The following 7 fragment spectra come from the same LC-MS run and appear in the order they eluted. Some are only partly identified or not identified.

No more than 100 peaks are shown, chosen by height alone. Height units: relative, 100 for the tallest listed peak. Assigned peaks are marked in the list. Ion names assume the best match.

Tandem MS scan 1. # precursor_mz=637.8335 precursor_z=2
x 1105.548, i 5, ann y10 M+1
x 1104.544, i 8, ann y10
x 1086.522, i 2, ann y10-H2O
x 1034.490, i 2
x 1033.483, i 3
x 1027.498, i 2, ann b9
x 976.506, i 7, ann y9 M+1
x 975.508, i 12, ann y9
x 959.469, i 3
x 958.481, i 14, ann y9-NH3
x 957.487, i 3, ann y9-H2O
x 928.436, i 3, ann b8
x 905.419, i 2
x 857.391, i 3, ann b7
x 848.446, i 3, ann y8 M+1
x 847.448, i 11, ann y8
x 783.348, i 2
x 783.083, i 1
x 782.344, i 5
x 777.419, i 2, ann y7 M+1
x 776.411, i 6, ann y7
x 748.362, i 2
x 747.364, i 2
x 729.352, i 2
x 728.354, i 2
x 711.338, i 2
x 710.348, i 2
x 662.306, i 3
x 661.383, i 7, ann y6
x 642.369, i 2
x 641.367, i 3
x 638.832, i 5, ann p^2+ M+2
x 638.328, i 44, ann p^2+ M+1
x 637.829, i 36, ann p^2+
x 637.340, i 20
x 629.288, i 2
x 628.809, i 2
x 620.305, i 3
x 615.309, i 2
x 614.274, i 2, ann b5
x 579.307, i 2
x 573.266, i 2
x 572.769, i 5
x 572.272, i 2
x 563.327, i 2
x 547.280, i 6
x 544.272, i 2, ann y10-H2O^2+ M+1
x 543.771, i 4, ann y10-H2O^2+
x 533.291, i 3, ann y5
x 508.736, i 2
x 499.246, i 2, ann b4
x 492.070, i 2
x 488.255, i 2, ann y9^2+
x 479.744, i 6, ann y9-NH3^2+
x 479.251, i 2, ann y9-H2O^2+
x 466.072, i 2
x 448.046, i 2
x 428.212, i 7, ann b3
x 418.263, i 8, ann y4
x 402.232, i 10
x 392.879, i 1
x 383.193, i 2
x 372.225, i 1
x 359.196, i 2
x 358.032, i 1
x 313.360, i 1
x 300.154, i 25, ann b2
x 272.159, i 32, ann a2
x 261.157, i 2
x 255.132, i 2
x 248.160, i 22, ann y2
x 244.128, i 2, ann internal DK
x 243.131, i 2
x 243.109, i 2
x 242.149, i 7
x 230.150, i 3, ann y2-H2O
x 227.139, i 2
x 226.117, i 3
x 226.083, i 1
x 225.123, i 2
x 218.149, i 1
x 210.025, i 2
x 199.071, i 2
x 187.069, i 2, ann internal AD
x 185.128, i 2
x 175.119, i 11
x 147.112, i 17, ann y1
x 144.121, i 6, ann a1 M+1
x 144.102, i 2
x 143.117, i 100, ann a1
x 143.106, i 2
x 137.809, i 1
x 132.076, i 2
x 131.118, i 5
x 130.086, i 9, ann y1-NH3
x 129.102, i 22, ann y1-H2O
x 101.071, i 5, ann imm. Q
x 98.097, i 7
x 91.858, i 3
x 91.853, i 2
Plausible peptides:
1. [Carbamidomethyl]-LEQADKDAVTK (confidence 0.80)

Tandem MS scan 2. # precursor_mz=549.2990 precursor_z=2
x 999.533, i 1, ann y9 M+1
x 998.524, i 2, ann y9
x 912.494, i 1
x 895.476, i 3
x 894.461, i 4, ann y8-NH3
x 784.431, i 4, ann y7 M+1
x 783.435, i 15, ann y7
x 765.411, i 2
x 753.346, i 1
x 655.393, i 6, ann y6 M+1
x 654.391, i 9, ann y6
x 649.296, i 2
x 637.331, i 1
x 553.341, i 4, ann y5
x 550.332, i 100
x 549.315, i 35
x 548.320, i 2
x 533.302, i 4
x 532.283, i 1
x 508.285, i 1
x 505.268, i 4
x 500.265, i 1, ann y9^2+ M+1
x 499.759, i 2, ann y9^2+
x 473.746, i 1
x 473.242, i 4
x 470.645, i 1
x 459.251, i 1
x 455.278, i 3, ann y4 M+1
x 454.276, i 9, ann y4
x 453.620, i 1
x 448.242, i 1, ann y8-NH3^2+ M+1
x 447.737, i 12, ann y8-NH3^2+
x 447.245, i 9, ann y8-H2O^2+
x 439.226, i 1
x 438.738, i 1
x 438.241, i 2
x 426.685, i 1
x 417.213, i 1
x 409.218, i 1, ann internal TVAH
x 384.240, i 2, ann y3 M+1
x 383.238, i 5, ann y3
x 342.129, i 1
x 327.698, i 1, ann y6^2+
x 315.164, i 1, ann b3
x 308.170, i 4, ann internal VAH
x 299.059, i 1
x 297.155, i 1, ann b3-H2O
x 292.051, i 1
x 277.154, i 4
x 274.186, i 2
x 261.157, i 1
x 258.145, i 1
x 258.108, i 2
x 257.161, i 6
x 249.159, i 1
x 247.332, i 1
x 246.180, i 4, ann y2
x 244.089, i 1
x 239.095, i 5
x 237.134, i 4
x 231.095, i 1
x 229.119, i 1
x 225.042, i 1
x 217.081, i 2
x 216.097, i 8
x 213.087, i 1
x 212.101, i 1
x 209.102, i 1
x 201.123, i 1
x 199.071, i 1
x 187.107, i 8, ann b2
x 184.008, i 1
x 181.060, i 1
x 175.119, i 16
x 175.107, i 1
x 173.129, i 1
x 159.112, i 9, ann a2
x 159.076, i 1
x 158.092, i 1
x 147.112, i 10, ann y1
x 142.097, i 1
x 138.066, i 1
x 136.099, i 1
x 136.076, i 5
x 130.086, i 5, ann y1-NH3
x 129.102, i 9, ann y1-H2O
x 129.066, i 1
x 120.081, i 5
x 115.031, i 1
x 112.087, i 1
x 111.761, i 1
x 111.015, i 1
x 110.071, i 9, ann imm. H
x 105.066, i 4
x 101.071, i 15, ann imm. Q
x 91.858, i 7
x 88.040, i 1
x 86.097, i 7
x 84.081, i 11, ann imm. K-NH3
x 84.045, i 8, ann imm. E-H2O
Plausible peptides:
1. VSQETVAHVK (confidence 0.99)
Chemical formula: C47H80N14O16
Precursor mass error: -3.8 ppm
Residues the ladder does not order: none

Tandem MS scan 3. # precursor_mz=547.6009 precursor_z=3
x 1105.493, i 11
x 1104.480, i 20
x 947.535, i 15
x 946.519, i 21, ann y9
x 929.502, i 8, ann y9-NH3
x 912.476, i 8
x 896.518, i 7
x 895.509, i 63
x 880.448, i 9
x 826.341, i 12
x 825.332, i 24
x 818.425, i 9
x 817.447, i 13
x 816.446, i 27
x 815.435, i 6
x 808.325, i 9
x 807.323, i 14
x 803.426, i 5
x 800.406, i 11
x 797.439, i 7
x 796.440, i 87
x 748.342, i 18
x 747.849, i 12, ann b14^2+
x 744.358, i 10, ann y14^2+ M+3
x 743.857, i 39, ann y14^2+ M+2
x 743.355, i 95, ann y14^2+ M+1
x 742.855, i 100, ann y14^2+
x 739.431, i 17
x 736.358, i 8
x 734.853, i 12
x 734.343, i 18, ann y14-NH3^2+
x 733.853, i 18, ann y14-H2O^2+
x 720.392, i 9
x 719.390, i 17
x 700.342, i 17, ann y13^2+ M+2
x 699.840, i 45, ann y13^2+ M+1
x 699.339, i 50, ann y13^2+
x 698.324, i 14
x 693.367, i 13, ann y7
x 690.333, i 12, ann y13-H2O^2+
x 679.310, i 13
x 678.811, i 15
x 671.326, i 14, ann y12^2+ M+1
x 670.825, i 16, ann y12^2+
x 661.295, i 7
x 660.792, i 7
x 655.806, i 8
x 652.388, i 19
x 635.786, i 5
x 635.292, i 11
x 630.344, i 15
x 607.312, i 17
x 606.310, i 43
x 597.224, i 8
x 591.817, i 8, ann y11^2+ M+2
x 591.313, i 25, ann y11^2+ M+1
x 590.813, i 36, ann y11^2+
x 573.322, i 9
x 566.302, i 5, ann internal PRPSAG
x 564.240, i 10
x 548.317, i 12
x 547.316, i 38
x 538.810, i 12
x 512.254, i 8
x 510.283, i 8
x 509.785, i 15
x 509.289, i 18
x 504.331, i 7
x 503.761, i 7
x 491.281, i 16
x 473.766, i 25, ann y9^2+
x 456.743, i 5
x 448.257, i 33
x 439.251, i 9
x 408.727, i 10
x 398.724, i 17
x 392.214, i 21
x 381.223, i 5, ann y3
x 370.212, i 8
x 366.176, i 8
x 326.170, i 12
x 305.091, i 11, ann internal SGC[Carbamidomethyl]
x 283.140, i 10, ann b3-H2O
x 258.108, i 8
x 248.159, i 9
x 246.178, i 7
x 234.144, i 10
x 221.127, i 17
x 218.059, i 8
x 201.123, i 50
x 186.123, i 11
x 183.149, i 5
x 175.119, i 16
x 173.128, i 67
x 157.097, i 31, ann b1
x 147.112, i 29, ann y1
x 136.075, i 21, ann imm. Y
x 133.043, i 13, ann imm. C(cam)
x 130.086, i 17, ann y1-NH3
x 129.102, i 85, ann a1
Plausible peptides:
1. [Carbamyl]-LSGC[Carbamidomethyl]YAPRPSAGPHK (confidence 0.85)
Chemical formula: C70H109N23O21S
Precursor mass error: -4.9 ppm
Residues the ladder does not order: Y5-A6, P7-R8, P9-G12, P13-H14

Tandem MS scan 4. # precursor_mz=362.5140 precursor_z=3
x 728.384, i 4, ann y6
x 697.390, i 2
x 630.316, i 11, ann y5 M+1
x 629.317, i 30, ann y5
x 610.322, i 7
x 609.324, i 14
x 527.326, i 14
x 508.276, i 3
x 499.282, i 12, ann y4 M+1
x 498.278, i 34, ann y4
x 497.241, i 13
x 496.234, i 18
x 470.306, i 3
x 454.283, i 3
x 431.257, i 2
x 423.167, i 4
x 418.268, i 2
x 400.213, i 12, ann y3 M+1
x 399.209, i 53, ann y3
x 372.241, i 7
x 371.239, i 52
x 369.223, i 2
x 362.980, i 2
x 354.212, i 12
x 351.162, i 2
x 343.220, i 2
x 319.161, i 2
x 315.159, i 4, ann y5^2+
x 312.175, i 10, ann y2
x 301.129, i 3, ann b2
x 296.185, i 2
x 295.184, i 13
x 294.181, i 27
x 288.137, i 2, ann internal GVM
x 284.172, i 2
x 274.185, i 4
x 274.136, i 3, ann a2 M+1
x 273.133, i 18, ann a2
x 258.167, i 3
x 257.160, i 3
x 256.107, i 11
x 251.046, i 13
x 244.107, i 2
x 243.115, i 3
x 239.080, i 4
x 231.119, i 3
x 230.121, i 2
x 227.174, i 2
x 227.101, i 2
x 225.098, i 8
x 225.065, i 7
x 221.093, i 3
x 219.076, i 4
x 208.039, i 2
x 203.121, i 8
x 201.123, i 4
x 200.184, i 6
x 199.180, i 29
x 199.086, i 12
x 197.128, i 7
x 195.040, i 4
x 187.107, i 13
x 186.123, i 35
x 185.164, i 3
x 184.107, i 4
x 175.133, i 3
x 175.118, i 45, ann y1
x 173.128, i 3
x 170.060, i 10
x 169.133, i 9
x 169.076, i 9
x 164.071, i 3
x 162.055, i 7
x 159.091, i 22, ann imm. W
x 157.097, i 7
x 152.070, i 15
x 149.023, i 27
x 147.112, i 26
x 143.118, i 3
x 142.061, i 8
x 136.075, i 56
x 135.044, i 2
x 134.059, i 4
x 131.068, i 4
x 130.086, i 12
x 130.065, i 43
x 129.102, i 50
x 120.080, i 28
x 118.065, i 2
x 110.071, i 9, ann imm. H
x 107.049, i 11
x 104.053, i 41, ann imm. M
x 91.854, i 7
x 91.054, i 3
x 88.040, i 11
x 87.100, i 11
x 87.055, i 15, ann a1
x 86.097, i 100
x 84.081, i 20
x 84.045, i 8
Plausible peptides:
1. NWGVMVSHR (confidence 0.99)
Chemical formula: C47H72N16O12S
Precursor mass error: -3.2 ppm
Residues the ladder does not order: N1-W2

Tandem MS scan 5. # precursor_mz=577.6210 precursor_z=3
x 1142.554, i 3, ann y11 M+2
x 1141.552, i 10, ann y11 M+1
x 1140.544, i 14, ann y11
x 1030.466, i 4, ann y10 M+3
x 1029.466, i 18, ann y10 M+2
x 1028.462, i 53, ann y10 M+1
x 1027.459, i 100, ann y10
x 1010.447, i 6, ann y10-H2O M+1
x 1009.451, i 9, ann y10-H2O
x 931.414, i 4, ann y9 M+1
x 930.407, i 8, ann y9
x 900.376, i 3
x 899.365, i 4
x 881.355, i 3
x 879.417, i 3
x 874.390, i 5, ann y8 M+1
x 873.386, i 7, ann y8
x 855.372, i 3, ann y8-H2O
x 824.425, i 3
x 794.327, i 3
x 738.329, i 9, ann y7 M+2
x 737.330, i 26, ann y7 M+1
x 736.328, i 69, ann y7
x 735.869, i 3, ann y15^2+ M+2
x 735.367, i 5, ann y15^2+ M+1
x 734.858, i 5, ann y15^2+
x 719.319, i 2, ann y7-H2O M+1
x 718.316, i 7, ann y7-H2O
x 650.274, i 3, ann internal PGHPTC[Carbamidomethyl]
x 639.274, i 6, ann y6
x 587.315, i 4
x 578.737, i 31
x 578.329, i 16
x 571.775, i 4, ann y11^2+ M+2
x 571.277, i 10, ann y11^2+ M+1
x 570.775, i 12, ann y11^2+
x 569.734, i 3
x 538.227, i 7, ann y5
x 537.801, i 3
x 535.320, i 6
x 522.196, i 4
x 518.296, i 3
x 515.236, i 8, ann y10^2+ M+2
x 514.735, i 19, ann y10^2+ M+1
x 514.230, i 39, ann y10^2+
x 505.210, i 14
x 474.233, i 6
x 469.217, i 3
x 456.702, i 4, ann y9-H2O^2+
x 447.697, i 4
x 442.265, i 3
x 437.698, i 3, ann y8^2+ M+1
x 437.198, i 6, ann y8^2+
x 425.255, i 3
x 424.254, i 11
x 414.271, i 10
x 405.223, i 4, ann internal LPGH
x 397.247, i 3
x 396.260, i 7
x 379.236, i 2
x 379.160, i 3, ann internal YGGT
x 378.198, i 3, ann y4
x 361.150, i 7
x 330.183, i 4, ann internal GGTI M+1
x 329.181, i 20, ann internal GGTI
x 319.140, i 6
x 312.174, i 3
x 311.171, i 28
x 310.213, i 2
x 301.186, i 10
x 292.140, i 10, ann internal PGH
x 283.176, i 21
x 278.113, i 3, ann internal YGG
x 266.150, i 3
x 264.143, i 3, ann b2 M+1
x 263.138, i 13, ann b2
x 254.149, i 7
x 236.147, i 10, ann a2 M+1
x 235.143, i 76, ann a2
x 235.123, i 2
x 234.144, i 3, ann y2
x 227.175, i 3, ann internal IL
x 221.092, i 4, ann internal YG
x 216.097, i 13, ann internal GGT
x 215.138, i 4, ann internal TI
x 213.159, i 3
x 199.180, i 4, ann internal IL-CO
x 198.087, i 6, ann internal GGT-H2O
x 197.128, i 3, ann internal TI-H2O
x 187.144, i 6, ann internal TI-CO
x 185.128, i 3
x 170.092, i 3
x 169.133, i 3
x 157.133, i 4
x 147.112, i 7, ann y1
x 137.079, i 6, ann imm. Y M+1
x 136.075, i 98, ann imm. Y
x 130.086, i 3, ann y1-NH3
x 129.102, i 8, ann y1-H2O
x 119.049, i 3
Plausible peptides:
1. VYGGTILPGHPTC[Carbamidomethyl]GSSK (confidence 0.99)
Chemical formula: C75H119N21O24S
Precursor mass error: -2.6 ppm
Residues the ladder does not order: V1-Y2, G3-I6, G14-S15

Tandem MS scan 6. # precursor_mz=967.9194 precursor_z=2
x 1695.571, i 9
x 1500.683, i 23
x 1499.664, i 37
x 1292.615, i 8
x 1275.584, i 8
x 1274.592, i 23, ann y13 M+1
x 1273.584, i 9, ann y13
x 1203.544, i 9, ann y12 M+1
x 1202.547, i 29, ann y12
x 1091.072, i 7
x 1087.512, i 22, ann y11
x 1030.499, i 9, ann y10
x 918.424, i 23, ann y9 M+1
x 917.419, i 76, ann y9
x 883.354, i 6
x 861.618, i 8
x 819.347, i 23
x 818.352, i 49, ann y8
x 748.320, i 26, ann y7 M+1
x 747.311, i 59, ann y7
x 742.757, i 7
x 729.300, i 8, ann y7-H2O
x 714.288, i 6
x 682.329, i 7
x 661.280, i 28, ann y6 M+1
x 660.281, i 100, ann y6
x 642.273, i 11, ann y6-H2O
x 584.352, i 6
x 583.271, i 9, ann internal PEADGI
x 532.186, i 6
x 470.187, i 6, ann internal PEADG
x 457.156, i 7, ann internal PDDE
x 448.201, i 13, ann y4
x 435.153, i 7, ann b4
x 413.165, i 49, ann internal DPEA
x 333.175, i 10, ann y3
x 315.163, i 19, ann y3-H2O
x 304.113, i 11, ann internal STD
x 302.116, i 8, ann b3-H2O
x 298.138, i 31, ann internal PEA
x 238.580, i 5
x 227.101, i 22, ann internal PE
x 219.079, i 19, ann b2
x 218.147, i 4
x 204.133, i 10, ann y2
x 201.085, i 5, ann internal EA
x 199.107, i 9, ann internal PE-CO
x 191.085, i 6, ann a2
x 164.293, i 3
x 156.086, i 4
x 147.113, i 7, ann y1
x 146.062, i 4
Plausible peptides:
1. MSTDPEADGIVASPDDEGK selected as M+1 (confidence 0.99)
Chemical formula: C78H124N20O35S
Residues the ladder does not order: M1-S2, T3-D4, P5-E6, P14-D15

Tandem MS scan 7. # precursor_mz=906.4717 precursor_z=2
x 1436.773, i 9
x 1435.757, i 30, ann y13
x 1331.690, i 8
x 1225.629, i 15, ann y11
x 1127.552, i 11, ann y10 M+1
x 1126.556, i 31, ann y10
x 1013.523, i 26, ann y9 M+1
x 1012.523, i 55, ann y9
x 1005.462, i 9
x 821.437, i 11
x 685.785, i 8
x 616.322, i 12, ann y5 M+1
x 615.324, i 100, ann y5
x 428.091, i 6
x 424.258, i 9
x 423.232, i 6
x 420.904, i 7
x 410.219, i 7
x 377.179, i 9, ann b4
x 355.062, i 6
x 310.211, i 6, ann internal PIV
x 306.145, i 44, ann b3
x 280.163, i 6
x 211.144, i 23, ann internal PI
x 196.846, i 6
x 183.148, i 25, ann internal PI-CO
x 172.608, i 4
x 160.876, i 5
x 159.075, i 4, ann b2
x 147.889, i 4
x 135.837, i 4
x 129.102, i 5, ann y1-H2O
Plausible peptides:
1. SAFAPIVNPSNVPWGQK (confidence 0.90)
Chemical formula: C84H126N22O23
Precursor mass error: -4.3 ppm
Residues the ladder does not order: S1-A2, P5-I6, P9-V12, P13-K17

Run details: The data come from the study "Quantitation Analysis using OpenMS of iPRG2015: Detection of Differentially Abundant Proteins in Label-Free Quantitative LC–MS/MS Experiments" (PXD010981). This sample is of Saccharomyces cerevisiae origin. Benchmark study testing how statistical analysis affects the detection of differentially abundant proteins in label-free LC-MS/MS. Four samples with a constant yeast tryptic digest background were spiked with six proteins at different known amounts, and each sample was analysed in three acquisitions. This project holds the OpenMS analysis exported to mzTab. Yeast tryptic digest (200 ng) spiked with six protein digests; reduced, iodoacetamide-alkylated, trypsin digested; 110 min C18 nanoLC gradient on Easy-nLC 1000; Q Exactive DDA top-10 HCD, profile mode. Sample conditions: strain: S288c (ATCC 204508); material: tryptic digest of whole cells with spiked-in protein digests; spike-in mixture: sample 1. Enzyme: trypsin. Fragmentation by HCD; spectra measured on Q Exactive.